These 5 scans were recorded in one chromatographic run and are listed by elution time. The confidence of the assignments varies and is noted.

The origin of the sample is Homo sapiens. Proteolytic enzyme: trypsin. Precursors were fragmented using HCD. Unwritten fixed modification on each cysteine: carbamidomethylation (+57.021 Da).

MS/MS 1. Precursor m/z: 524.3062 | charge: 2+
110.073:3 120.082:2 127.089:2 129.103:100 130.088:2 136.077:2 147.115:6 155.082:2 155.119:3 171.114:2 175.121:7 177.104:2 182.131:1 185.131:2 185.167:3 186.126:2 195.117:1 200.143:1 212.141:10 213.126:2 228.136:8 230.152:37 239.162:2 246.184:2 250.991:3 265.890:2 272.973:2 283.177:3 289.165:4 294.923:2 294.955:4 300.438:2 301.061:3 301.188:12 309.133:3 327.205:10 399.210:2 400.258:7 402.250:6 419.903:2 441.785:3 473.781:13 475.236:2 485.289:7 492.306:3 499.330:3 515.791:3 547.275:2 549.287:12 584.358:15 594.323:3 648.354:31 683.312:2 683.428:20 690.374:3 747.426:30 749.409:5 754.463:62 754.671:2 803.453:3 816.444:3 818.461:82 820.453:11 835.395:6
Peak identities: y1+ = 175.121 | y2+ = 289.165 | y3+ = 402.250 | y4+ = 549.287 | y5+ = 648.354 | y6+ = 747.426 | y7+ = 818.461 | y8++ = 473.781 | b2+ = 230.152 | b3+ = 301.188 | b4+ = 400.258 | b5+ = 499.330 | y4-CH4SO+ = 485.289 | y5-CH4SO+ = 584.358 | y6-CH4SO+ = 683.428 | y7-CH4SO+ = 754.463 | y8-CH4SO++ = 441.785 | b2-H2O+ = 212.141 | b2-NH3+ = 213.126 | b3-H2O+ = 283.177 | parent-CH4SO++ = 492.306 | parent-NH3++ = 515.791 | AV internal = 171.114 | KA internal = 200.143 | LN internal = 228.136
Best hit: TKAVVM(+15.99)LNR - 99%
Mass error: +6.9 ppm; Explained intensity: 64%; Bonds covered: 8 of 8; Protein match: Tyrosine-protein phosphatase non-receptor type 2 (PTPN2, P17706); Order not fixed by the main ion series: none

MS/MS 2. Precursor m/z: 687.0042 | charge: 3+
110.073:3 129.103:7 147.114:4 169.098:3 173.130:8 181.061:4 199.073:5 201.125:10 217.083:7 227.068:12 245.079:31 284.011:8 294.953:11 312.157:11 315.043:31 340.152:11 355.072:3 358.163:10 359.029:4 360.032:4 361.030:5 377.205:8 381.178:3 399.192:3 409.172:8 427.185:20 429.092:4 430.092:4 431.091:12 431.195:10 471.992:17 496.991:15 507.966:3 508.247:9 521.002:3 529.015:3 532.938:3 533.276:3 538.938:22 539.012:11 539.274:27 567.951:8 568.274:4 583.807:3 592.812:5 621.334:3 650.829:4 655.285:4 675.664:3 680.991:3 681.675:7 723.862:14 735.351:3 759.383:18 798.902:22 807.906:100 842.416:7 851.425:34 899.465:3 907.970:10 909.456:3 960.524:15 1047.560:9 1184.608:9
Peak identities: y1+ = 147.114 | y3+ = 377.205 | y4+ = 508.247 | y5+ = 621.334 | y8+ = 960.524 | y9+ = 1047.560 | y10+ = 1184.608 | y10++ = 592.812 | y12++ = 723.862 | y13++ = 759.383 | y14++ = 807.906 | y15++ = 851.425 | y15+++ = 567.951 | y16++ = 907.970 | b2+ = 245.079 | b3+ = 358.163 | y1-H2O+ = 129.103 | y10-H2O++ = 583.807 | y14-H2O++ = 798.902 | y15-H2O++ = 842.416 | b2-H2O+ = 227.068 | b3-H2O+ = 340.152 | b4-H2O+ = 427.185 | a2+ = 217.083 | PA internal = 169.098 | LS-CO internal = 173.130 | LS internal = 201.125 | PAFD internal = 431.195 | PAFDHS internal = 655.285 | imm(H) = 110.073
Best hit: EDLSPAFDHSPNKIMTEK - 99%
Mass error: +8.7 ppm; Explained intensity: 62%; Bonds covered: 12 of 17; Protein match: Tyrosine-protein phosphatase non-receptor type 2 (PTPN2, P17706); Order not fixed by the main ion series: E1-D2, F7-D8, P11-K13, T16-E17

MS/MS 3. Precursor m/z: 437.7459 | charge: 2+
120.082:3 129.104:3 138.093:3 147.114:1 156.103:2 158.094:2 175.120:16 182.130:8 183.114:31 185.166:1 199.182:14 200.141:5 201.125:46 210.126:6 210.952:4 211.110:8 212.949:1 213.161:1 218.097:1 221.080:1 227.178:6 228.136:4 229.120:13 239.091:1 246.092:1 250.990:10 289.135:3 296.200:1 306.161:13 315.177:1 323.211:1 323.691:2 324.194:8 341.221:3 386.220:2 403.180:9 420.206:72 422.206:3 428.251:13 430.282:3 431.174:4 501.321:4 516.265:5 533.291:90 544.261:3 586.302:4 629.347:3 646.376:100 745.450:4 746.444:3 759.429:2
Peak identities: y1+ = 175.120 | y2+ = 306.161 | y3+ = 420.206 | y4+ = 533.291 | y5+ = 646.376 | y5++ = 323.691 | y6+ = 745.450 | b2+ = 229.120 | y1-NH3+ = 158.094 | y2-NH3+ = 289.135 | y3-NH3+ = 403.180 | y4-NH3+ = 516.265 | y5-NH3+ = 629.347 | y5-NH3++ = 315.177 | b2-H2O+ = 211.110 | b3-H2O+ = 324.194 | a2+ = 201.125 | VL-CO internal = 185.166 | LL-CO internal = 199.182 | LN-CO internal = 200.141 | VL internal = 213.161 | NM-CO internal = 218.097 | LL internal = 227.178 | LN internal = 228.136 | NM internal = 246.092 | LLN internal = 341.221
Best hit: Q(+0.98)VLLNMR - 70%; else QVLLNMR at M+1 - 30%
Protein match: Tyrosine-protein phosphatase non-receptor type 2 (PTPN2, P17706)

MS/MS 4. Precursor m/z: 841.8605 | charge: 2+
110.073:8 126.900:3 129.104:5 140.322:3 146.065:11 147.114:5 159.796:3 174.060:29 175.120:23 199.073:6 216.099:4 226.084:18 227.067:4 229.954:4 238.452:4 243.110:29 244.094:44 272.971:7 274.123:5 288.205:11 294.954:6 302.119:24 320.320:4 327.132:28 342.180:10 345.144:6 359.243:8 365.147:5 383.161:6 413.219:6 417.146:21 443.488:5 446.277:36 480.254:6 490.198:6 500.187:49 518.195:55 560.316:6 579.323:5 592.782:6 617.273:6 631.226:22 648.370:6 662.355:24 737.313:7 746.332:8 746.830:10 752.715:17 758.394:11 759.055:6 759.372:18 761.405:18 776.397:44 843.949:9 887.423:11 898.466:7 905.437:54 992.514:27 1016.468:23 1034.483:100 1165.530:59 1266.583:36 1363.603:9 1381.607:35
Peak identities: y1+ = 175.120 | y2+ = 288.205 | y3+ = 359.243 | y4+ = 446.277 | y6+ = 662.355 | y7+ = 776.397 | y8+ = 905.437 | y9+ = 1034.483 | y10+ = 1165.530 | y11+ = 1266.583 | y12+ = 1381.607 | b1+ = 174.060 | b2+ = 302.119 | b3+ = 417.146 | b4+ = 518.195 | y7-NH3+ = 759.372 | y8-H2O+ = 887.423 | y9-H2O+ = 1016.468 | y12-H2O+ = 1363.603 | y13-H2O++ = 746.332 | b4-H2O+ = 500.187 | b5-H2O+ = 631.226 | a1+ = 146.065 | a2+ = 274.123 | a4+ = 490.198 | QD-CO internal = 216.099 | QD internal = 244.094 | QDT-H2O internal = 327.132 | QDT internal = 345.144 | y13-H2O++ M+1 = 746.830
Best hit: (+42.01)-MQDTMEENSESALR - 99%
Mass error: +8.4 ppm; Explained intensity: 74%; Bonds covered: 12 of 13; Protein match: Tyrosine-protein phosphatase non-receptor type 2 (PTPN2, P17706); Order not fixed by the main ion series: S9-E10

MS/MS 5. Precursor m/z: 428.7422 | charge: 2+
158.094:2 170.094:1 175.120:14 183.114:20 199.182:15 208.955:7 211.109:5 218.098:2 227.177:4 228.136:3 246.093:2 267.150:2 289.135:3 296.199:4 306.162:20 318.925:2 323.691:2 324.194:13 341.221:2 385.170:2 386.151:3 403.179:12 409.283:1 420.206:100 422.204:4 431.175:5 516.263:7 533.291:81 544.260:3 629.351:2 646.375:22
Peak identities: y1+ = 175.120 | y2+ = 306.162 | y3+ = 420.206 | y4+ = 533.291 | y4++ = 267.150 | y5+ = 646.375 | y5++ = 323.691 | b2+ = 211.109 | b3+ = 324.194 | y1-NH3+ = 158.094 | y2-NH3+ = 289.135 | y3-NH3+ = 403.179 | y4-NH3+ = 516.263 | y5-NH3+ = 629.351 | a2+ = 183.114 | a3+ = 296.199 | LL-CO internal = 199.182 | NM-CO internal = 218.098 | LL internal = 227.177 | LN internal = 228.136 | NM internal = 246.093 | LLN internal = 341.221
Best hit: (-17.03)-QVLLNMR - 99%
Mass error: +7.2 ppm; Explained intensity: 92%; Bonds covered: 5 of 6; Protein match: Tyrosine-protein phosphatase non-receptor type 2 (PTPN2, P17706); Order not fixed by the main ion series: Q1-V2